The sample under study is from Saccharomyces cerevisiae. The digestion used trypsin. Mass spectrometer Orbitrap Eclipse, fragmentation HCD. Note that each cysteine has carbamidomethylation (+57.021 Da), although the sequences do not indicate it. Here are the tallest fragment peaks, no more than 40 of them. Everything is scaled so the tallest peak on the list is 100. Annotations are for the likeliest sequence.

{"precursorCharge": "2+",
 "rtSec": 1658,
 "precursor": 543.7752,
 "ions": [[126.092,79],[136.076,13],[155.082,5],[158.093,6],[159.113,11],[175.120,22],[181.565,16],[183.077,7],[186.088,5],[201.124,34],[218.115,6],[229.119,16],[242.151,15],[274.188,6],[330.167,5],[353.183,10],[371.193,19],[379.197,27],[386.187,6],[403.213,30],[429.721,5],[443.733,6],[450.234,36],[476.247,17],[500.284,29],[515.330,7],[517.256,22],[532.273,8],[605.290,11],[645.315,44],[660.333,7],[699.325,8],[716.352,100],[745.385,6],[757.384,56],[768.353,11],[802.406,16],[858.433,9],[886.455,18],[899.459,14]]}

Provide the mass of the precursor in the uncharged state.
Evaluating 2 × (m/z − 1.00728) gives 1085.536 Da.

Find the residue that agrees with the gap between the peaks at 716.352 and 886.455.
The spacing comes out at 170.103. That corresponds to lysine (K) with acetylation, residue mass 170.106.

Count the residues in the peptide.
Residue count: 9.

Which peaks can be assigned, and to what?
175.120 y1+ +R
403.213 y3+ +PM
517.256 y4+ +N
645.315 y5+ +Q
716.352 y6+ +A
886.455 y7+ +K[Acetyl]
443.733 y7++
371.193 b3+ +[Acetyl]-SAK[Acetyl]
158.093 y1-NH3+
386.187 y3-NH3+
699.325 y6-NH3+
183.077 b2-H2O+
353.183 b3-H2O+
126.092 K(ac)-NH3 immonium

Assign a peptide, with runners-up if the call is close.
[Acetyl]-SAK[Acetyl]AQNPMR - very high, 99%